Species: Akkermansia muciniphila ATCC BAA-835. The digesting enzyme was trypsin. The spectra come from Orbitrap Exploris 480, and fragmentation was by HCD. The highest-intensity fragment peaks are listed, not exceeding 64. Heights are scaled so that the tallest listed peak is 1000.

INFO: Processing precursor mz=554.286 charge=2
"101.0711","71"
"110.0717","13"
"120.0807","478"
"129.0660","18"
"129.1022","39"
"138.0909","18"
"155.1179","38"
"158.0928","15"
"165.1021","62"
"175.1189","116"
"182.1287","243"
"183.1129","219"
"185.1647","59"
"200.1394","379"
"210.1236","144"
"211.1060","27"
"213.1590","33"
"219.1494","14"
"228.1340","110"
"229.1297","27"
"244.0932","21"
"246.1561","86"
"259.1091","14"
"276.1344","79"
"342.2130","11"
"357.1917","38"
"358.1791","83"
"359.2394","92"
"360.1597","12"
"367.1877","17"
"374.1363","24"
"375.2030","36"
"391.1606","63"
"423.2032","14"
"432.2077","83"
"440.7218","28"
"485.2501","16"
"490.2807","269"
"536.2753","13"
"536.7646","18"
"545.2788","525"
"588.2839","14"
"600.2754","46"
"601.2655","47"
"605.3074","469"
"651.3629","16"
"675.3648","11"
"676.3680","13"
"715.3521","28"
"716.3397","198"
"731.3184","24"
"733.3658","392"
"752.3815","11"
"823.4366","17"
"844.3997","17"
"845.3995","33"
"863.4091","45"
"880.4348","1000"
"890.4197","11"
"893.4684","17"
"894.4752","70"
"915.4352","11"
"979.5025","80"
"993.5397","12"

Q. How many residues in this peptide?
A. 9 residues long.

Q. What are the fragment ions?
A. 175.1189 -> y1 +R, 246.1561 -> y2 +A, 359.2394 -> y3 +L, 490.2807 -> y4 +M, 605.3074 -> y5 +D, 733.3658 -> y6 +Q, 367.1877 -> y6²⁺, 880.4348 -> y7 +F, 440.7218 -> y7²⁺, 979.5025 -> y8 +V, 228.1340 -> b2 +QV, 375.2030 -> b3 +F, 158.0928 -> y1-NH3, 229.1297 -> y2-NH3, 342.2130 -> y3-NH3, 588.2839 -> y5-NH3, 715.3521 -> y6-H2O, 716.3397 -> y6-NH3, 863.4091 -> y7-NH3, 432.2077 -> y7-NH3²⁺, 210.1236 -> b2-H2O, 211.1060 -> b2-NH3, 357.1917 -> b3-H2O, 358.1791 -> b3-NH3, 485.2501 -> b4-H2O, 600.2754 -> b5-H2O, 601.2655 -> b5-NH3, 731.3184 -> b6-H2O, 844.3997 -> b7-H2O, 915.4352 -> b8-H2O, 101.0711 -> a1, 200.1394 -> a2, 545.2788 -> precursor-H2O²⁺, 244.0932 -> internal QD, 276.1344 -> internal FQ, 360.1597 -> internal DML, 391.1606 -> internal FQD, 120.0807 -> F immonium

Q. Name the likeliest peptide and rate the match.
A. QVFQDMLAR
Chance of being right: 0.99
Close rivals: none

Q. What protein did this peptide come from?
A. Histidinol-phosphate aminotransferase (hisC, B2UPR9), residues 318 to 326.

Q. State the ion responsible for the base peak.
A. Identity of m/z 880.4348: y7 - the last 7 residues (FQDMLAR), charge 1+.